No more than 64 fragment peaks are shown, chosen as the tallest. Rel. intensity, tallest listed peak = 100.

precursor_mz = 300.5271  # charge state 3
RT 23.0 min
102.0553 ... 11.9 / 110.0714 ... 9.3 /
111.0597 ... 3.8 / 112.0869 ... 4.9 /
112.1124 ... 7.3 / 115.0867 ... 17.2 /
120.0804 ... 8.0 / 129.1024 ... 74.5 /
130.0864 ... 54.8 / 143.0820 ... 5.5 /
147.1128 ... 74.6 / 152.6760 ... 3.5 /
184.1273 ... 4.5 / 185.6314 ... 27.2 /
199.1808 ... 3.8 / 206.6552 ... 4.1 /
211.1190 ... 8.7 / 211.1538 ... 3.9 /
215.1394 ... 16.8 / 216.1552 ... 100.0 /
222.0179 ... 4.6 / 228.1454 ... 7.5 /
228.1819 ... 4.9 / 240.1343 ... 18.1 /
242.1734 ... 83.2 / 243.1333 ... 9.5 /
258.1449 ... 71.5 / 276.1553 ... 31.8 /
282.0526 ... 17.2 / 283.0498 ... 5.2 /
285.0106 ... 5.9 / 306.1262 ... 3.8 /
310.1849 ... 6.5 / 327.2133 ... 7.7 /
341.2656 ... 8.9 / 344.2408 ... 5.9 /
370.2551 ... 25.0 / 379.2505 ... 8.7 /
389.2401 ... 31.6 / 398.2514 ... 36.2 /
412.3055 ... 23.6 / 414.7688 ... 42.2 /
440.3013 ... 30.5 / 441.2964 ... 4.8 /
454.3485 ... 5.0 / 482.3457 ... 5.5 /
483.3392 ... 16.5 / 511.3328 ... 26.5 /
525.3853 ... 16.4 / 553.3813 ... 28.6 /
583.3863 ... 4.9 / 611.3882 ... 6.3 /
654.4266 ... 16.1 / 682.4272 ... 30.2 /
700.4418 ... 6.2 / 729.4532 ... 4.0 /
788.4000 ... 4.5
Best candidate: AARVIIEK 99%
PTMs: none | Molecular formula: C40H74N12O11 | Monoisotopic mass: 898.5600 Da | Precursor mass error: -0.6 ppm | Backbone bonds with an ion: 6 of 7 | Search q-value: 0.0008 | From protein: Small ribosomal subunit protein eS17 (Rps17, P63276) | Location: 12-19 | Measured neutral mass: 898.559 Da
Fragment ions:
| m/z | ion |
|---|---|
| 147.1128 | y1 |
| 276.1553 | y2 |
| 389.2401 | y3 |
| 379.2505 | y6 2+ |
| 414.7688 | y7 2+ |
| 143.0820 | b2 |
| 398.2514 | b4 |
| 511.3328 | b5 |
| 129.1024 | y1-H2O |
| 130.0864 | y1-NH3 |
| 258.1449 | y2-H2O |
| 583.3863 | y5-H2O |
| 115.0867 | a2 |
| 370.2551 | a4 |
| 483.3392 | a5 |
| 327.2133 | int. ARV |
| 440.3013 | int. ARVI |
| 482.3457 | int. RVII |
| 102.0553 | immonium E |
| 112.0869 | immonium R-NH3 |

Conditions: The sample material stems from Mus musculus. Recorded for this sample: strain: C57BL/10J; extract: SDS lysate, MED FASP LysC and trypsin digest. The sample was digested using trypsin. Tandem mass spectra were obtained on Q Exactive HF by means of HCD fragmentation.